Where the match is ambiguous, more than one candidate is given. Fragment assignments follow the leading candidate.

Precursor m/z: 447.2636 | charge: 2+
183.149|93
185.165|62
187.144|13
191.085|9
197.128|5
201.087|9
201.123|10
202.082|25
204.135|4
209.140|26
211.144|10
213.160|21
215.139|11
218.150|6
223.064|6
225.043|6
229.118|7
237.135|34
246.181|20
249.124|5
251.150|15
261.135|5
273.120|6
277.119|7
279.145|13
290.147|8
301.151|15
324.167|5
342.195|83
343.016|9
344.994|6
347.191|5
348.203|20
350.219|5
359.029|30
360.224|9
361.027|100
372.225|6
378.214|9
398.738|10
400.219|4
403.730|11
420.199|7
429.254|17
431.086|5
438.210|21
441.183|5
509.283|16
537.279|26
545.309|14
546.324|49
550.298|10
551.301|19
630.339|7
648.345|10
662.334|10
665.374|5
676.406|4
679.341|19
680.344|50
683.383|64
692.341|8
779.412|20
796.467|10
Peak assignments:
246.181  y2
360.224  y3
546.324  y5
683.383  y6
342.195  y6++
796.467  y7
398.738  y7++
211.144  b2
348.203  b3
648.345  b6
665.374  y6-H2O
630.339  b6-H2O
183.149  a2
301.151  int(VSN)
324.167  int(HVS)
350.219  int(IHV)
400.219  int(VSNV)
438.210  int(HVSN)
Proposed peptide: PIHVSNVK (confidence 0.95)
PTMs: none; Formula: C40H68N12O11; Theoretical neutral mass: 892.5131 Da; Precursor mass error: -0.5 ppm; Matched intensity: 38%; Bonds covered: 5 of 7; Source protein: Large ribosomal subunit protein uL24 (rplX, Q8KAI3); Organism: Chlorobaculum tepidum; Cleavage: one end was not made by the enzyme; Order taken from the database: V4-S5, V7-K8

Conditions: The sample material stems from Chlorobaculum tepidum TLS. Sample conditions: material: whole cell lysate; time: 20 hours post incubation. Digestion: trypsin. The method of fragmentation was HCD.